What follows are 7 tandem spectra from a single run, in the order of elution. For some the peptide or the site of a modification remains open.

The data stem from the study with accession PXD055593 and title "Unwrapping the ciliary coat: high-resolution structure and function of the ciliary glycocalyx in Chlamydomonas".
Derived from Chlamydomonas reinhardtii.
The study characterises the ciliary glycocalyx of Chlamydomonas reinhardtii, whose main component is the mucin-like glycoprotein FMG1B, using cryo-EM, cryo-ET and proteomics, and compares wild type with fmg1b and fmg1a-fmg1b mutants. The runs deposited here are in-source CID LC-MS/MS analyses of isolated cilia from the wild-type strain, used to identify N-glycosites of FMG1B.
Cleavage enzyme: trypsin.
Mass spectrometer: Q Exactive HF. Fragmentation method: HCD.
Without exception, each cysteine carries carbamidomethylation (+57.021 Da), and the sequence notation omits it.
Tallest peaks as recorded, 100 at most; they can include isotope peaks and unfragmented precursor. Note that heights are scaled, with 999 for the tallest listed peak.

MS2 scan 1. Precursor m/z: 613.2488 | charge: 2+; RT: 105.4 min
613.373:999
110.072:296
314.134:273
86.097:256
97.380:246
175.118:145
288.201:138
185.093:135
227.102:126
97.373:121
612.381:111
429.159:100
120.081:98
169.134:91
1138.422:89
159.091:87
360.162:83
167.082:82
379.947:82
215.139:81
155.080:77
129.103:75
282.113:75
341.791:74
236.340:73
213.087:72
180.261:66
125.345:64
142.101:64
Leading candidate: DPTDDM[Oxidation]TVCR [very low]
Ion assignments: 314.134 = b3, 175.118 = y1, 185.093 = a2, 429.159 = b4, 213.087 = b2

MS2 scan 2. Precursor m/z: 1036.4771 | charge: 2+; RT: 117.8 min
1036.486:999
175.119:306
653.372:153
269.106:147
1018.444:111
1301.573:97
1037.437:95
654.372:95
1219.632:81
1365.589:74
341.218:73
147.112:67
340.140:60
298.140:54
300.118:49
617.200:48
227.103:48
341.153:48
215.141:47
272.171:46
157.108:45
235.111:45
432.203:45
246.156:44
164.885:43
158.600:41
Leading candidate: no confident match

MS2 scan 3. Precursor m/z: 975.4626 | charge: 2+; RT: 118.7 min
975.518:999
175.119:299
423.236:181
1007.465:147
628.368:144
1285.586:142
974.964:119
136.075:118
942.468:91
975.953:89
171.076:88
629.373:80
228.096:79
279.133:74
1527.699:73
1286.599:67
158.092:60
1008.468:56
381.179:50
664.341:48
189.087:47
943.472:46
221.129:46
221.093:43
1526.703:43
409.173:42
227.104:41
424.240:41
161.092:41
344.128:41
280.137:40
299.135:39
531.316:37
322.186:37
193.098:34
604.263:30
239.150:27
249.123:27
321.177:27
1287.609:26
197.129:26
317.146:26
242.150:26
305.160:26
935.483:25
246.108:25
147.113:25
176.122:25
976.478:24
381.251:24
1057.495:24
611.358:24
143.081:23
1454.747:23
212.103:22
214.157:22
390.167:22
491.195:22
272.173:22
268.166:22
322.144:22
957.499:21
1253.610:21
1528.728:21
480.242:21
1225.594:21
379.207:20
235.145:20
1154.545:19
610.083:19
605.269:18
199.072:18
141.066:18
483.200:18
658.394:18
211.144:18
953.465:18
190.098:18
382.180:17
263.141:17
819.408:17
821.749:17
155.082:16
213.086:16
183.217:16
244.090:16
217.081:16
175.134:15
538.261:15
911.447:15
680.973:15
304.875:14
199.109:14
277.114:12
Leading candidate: STGYVRPMDFVGTDTFR picked at isotope +1 [fairly high]
Share of listed intensity explained: 49%
Ion assignments: 175.119 = y1, 423.236 = y3, 1007.465 = b9, 1285.586 = y11, 974.964 = prec(2+), 136.075 = immonium Y, 942.468 = y8, 171.076 = b2-18, 228.096 = b3-18, 1527.699 = b14+i, 1286.599 = y11+i, 158.092 = y1-17, 1008.468 = b9+i, 381.179 = a4, 664.341 = b6, 189.087 = b2, 943.472 = y8+i, 221.129 = TF-28 internal, 221.093 = GY internal, 1526.703 = b14, 409.173 = b4, 424.240 = y3+i, 161.092 = a2, 344.128 = PMD internal, 322.186 = y2, 193.098 = GY-28 internal, 249.123 = TF internal, 1287.609 = y11+2i, 305.160 = y2-17, 246.108 = b3, 176.122 = y1+i, 1057.495 = y9, 491.195 = PMDF internal, 1253.610 = b11, 235.145 = YV-28 internal, 199.072 = TD-18 internal, 382.180 = a4+i, 263.141 = YV internal, 217.081 = TD internal, 538.261 = y4
Probable co-eluting peptide: STQLSTPEYVDVPPLSSK (2+, m/z 974.50): 147.113 = y1, 317.146 = b3, 321.177 = y3, 531.316 = y5, 628.368 = y6

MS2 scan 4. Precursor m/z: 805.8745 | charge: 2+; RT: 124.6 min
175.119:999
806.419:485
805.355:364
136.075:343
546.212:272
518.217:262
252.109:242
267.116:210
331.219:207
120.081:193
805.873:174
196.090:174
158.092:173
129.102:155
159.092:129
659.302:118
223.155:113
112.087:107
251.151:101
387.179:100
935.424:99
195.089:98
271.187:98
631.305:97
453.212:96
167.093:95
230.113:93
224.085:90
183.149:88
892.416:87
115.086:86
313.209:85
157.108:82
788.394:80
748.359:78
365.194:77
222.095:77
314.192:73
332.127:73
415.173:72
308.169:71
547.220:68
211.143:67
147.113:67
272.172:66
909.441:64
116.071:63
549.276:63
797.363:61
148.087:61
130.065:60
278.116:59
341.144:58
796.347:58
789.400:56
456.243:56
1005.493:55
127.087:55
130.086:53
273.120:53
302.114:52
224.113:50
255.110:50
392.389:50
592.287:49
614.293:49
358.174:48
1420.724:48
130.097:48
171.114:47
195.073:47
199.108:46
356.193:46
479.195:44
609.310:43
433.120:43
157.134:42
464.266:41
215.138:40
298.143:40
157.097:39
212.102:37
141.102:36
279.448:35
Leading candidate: not identified

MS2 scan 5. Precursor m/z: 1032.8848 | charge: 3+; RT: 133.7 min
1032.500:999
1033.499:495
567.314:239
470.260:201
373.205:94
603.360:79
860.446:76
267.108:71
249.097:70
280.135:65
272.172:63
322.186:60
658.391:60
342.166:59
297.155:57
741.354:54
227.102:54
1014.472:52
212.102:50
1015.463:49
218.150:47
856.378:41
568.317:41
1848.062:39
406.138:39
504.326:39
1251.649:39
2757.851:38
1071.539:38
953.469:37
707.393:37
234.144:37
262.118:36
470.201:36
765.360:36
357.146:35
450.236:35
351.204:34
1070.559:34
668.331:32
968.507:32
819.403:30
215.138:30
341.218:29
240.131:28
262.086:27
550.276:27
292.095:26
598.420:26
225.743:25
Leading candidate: GSM[Oxidation]NQNPLLAHAPLGTVKPVLFNNPPPEK [low]
Ion assignments: 567.314 = y5, 470.260 = y4, 373.205 = y3, 603.360 = PLLAHA internal, 322.186 = LAH internal, 568.317 = y5+i, 406.138 = b4, 1251.649 = y11, 470.201 = b5-64, 550.276 = y5-17, 292.095 = b3

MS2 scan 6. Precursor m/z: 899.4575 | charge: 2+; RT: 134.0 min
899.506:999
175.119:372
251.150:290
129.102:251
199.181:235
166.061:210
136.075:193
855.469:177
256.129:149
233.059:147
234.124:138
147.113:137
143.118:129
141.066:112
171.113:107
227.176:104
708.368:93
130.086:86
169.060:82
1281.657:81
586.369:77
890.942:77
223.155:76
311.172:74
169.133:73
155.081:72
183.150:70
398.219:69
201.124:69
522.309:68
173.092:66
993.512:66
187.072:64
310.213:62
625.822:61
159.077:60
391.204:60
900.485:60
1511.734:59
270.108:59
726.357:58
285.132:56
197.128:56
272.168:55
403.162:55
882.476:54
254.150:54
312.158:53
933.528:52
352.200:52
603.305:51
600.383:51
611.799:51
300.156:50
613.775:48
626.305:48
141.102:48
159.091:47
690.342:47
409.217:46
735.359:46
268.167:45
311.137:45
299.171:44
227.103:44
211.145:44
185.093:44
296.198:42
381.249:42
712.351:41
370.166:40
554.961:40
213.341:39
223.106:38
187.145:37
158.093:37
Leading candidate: unidentified

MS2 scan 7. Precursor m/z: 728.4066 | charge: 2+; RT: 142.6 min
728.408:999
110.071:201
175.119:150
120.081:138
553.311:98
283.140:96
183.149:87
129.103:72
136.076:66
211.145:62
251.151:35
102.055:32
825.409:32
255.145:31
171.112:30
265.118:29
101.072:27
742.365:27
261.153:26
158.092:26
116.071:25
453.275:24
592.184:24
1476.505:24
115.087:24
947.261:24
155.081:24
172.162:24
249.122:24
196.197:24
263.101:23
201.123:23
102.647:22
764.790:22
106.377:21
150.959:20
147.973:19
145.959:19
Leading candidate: no reliable match